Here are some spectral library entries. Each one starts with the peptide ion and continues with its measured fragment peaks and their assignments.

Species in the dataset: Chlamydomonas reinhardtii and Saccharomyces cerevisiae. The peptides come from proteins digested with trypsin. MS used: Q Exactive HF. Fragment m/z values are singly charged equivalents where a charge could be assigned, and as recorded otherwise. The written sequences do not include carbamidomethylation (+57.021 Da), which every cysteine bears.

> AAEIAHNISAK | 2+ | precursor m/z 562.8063
-----
84.045 [118] [imm(E-H2O)]
84.081 [573] [imm(K-NH3)]
86.097 [792] [imm(L/I)]
101.072 [120]
102.055 [173] [imm(E)]
103.039 [342]
110.072 [114] [imm(H)]
115.087 [260] [a(2)]
117.055 [76]
120.081 [125]
122.081 [238]
128.082 [103]
129.055 [98]
129.066 [77]
129.102 [999] [y(1)-H2O]
130.087 [239] [y(1)-NH3]
136.062 [83]
136.076 [288]
143.082 [462] [b(2)]
147.077 [81]
147.113 [504] [y(1)]
152.071 [98]
157.134 [92]
161.093 [103]
173.128 [124]
175.119 [547]
178.053 [153]
179.082 [179]
185.129 [96]
185.165 [249]
186.124 [88]
187.144 [184]
197.129 [78]
200.104 [119]
201.124 [103] [y(2)-NH3]
210.025 [124]
213.160 [123]
215.139 [199]
218.150 [95] [y(2)]
232.140 [145]
244.092 [135]
262.103 [94]
272.124 [411] [b(3)]
305.182 [83] [y(3)]
315.130 [85]
341.194 [202]
460.252 [332]
499.305 [170]
530.266 [93]
532.312 [120] [y(5)]
544.273 [303]
553.776 [76]
594.289 [86]
669.369 [228] [y(6)]
672.403 [253]
707.354 [117] [b(7)]
740.403 [305] [y(7)]
770.343 [113]
812.524 [188]
832.420 [103]
853.484 [118] [y(8)]
856.562 [315]
995.490 [87]
1125.612 [728]
-----
P(correct): 99%

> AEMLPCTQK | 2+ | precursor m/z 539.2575
-----
84.045 [67] [imm(E-H2O)]
84.081 [156] [imm(K-NH3)]
85.011 [51]
86.097 [659] [imm(L/I)]
102.055 [126] [imm(E)]
103.021 [63]
103.039 [189]
104.053 [234] [imm(M)]
115.087 [64]
117.055 [45]
118.086 [49]
120.081 [64]
122.081 [42]
129.055 [54]
129.102 [395] [y(1)-H2O]
130.087 [78] [y(1)-NH3]
134.993 [65]
136.076 [139]
141.102 [58]
147.113 [161] [y(1)]
155.081 [130]
157.097 [58]
157.134 [51]
169.098 [88]
173.093 [404] [a(2)]
173.128 [149]
175.119 [213]
178.053 [116]
183.113 [181]
185.092 [59]
185.165 [43]
201.087 [832] [b(2)]
201.121 [151]
210.025 [119]
217.137 [178]
226.118 [113]
238.119 [103]
245.129 [52]
250.119 [162]
258.089 [70] [internal PC]
258.143 [65] [y(2)-NH3]
268.129 [59]
270.144 [188]
278.114 [81]
287.105 [42]
317.155 [102] [y(5)^2+]
332.126 [233] [b(3)]
376.215 [124] [y(3)]
487.196 [69] [internal PCTQ]
489.277 [91]
536.249 [54] [y(4)]
590.323 [88]
615.283 [72]
633.302 [999] [y(5)]
635.313 [91]
650.327 [45]
661.367 [61]
746.382 [114] [y(6)]
756.397 [200]
758.413 [323]
790.403 [98]
845.438 [44]
877.426 [144] [y(7)]
886.420 [59]
-----
P(correct): 99%